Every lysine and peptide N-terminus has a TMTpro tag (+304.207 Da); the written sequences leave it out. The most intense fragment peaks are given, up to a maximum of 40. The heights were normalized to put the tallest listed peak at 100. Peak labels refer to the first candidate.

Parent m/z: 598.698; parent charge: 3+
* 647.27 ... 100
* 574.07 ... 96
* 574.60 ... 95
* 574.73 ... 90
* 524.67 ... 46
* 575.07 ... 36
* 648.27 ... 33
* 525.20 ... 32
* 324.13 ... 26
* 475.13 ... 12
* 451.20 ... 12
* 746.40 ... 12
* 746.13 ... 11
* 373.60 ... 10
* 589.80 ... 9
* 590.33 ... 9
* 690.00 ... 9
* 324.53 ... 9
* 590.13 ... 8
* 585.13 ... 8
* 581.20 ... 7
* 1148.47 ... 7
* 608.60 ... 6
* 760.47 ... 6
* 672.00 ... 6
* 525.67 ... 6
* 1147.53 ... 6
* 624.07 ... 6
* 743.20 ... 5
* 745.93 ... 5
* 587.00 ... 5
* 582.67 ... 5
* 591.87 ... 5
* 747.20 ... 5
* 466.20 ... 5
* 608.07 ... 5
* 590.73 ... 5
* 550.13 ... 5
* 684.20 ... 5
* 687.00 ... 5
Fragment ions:
* 451.20 = y1 +K
* 647.27 = y3 +PV
* 324.13 = y3++
* 746.40 = y4 +V
* 373.60 = y4++
* 475.13 = b6++
* 524.67 = b7++ +V
* 1147.53 = b8 +V
* 574.07 = b8++
* 466.20 = b6-H2O++
* 648.27 = y3 iso1
Call: NMVQTAVVPVK (0.90)
Mods: only the fixed ones
Chemical formula: C68[13C]14H142N16[15N]4O21S
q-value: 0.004
Protein: Nuclear inhibitor of protein phosphatase 1 (PPP1R8, Q12972)
Neutral mass: 1793.072 Da
Order not shown by the fragments: N1-A6, P9-V10

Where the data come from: The sample comes from Homo sapiens. Proteins were subjected to digestion with trypsin. Instrument = Orbitrap Fusion Lumos; fragmentation = CID. Fragment masses are of low resolution, good to about 0.5 m/z.